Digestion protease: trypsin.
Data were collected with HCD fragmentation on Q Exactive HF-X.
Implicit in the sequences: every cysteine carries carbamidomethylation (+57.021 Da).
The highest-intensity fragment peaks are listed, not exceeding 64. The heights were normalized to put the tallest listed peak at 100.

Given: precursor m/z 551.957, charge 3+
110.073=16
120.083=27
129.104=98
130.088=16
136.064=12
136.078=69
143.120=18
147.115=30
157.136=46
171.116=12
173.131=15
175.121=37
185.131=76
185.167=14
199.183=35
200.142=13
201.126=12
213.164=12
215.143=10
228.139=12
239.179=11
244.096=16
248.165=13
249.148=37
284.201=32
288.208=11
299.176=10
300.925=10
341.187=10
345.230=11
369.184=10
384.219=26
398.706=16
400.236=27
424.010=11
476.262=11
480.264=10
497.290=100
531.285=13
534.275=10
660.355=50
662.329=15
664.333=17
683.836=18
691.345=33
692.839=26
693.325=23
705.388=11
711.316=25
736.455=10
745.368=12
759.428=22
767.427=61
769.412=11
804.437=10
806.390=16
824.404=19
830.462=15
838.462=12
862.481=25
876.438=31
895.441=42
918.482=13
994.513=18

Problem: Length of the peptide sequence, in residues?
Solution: 16 residues in total.

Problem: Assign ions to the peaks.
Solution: 497.290 [y4] | 136.078 [imm. Y] | 660.355 [y5] | 895.441 [b10] | 175.121 [y1] | 249.148 [y4(2+)] | 284.201 [internal IAV] | 400.236 [y3] | 711.316 [b8] | 759.428 [y6] | 824.404 [b9] | 994.513 [b11] | 806.390 [b9-H2O] | 110.073 [imm. H] | 830.462 [y7] | 200.142 [a3] | 228.139 [b3] | 480.264 [y4-NH3]

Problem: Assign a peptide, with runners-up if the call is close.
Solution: AGVHSGDSIAVYPPQR (confidence 0.99)

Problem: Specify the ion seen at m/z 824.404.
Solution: Ion: b9. m/z: 824.404. Corresponds to the first 9 residues (AGVHSGDSI), charge 1+.

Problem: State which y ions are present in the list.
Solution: y1, y3, y4, y5, y6 and y7.